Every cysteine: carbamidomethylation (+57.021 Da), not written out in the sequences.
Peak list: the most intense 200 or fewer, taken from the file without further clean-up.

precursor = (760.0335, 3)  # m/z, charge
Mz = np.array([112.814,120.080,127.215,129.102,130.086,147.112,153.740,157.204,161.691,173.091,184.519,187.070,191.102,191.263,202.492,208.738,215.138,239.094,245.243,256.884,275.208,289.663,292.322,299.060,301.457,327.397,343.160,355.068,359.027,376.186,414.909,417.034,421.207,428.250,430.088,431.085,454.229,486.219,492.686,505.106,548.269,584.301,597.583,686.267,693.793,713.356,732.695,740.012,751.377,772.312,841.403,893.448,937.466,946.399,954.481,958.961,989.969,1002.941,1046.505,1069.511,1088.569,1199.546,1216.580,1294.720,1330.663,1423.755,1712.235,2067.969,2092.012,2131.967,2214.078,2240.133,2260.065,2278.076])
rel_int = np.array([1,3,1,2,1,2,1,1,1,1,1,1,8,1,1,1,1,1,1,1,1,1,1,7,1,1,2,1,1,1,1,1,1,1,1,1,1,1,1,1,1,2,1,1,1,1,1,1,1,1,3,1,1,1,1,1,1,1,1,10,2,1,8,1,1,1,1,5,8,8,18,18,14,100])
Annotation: 129.102 -> y1-H2O+; 130.086 -> y1-NH3+; 147.112 -> y1+; 187.070 -> b2+; 275.208 -> y2+; 989.969 -> y16++; 1046.505 -> y17++; 1294.720 -> y11+; 1423.755 -> y12+; 2067.969 -> b18-CH4SO+; 2092.012 -> y17+; 2131.967 -> b18+; 2278.076 -> precursor+
Assignment: ADLEM(+15.99)QIESLTEELAYLKK + a calcium ion in place of two protons (+37.947 Da) (site open)
How sure: 40%
Observed mass: 2277.079 Da

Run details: The specimen is from Mus musculus. Short-term expanded CD4+ T cells were lysed in n-dodecyl-β-maltoside buffer. Affinity purification was on Strep-Tactin beads with D-biotin elution, then tryptic digestion. Analysis was on an Orbitrap Fusion Lumos using DDA HCD for the spectral library and SWATH-MS for quantification. Cleavage enzyme: trypsin. Source instrument: Orbitrap Fusion Lumos. Fragment peaks have been charge-reduced to 1+ wherever their charge could be determined.